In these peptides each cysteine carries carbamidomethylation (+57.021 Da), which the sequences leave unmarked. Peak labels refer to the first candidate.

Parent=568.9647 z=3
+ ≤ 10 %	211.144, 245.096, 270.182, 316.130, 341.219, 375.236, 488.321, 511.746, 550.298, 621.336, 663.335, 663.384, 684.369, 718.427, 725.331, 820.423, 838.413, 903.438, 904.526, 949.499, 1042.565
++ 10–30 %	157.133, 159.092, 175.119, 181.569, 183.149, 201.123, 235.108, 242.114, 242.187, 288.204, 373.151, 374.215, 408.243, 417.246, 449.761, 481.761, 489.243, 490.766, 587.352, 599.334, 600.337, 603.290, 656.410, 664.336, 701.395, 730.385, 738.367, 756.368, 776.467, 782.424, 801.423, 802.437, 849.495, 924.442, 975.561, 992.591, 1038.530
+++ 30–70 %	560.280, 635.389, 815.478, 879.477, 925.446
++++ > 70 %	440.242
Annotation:
ion	m/z
y1 +R	175.119
y2 +L	288.204
y3 +E	417.246
y4 +K[Acetyl]	587.352
y5 +N	701.395
y6 +T	802.437
b6	756.368
b7 +F	903.438
y5-NH3	684.369
b2-H2O	245.096
a2	235.108
Ranking:
1. DFVHSK[Acetyl]FTNK[Acetyl]ELR (confidence 90%)
Modifications: acetylation on K6 and acetylation on K10 | Elemental formula: C77H117N21O23 | Precursor mass error: +5.4 ppm | Matched intensity: 17% | Cleavages seen: 7 of 12 | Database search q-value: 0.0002 | From protein: Probable NADPH:adrenodoxin oxidoreductase, mitochondrial (ARH1, P48360)

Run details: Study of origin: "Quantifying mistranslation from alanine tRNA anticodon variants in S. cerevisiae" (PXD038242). Material from Saccharomyces cerevisiae was analysed. Proteins were digested with trypsin. Acquisition: HCD on Orbitrap Eclipse.